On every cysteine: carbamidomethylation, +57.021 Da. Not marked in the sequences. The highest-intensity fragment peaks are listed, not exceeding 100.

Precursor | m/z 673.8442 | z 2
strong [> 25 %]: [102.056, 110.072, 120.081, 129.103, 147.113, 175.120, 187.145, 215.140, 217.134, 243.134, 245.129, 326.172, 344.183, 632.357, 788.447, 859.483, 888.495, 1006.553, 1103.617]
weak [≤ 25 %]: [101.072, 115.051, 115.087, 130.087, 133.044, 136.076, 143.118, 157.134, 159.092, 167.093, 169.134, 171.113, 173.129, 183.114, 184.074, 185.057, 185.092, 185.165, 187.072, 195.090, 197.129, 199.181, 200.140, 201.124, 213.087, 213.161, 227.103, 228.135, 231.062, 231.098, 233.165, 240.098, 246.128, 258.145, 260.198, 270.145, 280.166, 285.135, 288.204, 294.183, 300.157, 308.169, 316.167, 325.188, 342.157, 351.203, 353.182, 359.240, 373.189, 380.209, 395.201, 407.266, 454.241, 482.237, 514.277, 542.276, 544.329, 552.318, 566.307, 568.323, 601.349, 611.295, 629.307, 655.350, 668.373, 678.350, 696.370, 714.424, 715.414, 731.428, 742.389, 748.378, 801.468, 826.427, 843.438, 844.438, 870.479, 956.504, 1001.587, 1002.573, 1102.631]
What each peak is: 175.12 (y_1), 288.20 (y_2), 359.24 (y_3), 632.36 (y_5), 731.43 (y_6), 788.45 (y_7), 859.48 (y_8), 1006.55 (y_9), 1103.62 (y_10), 115.05 (b_2), 102.06 (immonium E), 120.08 (immonium F), 133.04 (immonium C(cam))
Leading candidate: GGEPFAGVCLAIR (prob. 0.99)
Mods: only the fixed ones
Formula: C59H95N17O17S
Calculated monoisotopic mass: 1345.6813 Da
Mass error: -5.5 ppm
Share of listed intensity explained: 22%
Bond coverage: 10 of 12
Source protein: Large ribosomal subunit protein bL19m (img1, Q7RYW8)
Order not fixed by the main ion series: C9-L10

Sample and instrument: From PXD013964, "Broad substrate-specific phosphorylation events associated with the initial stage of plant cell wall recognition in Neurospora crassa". Taxonomy: Neurospora crassa. The sample: strain: FGSC 2489; genotype: wild type; medium: Vogel's salts, pre-grown on 2% sucrose; treatment: D-xylose; dose: 2 mM; time: 2 minute. The peptides result from digestion with trypsin. The measurements were made on Q Exactive.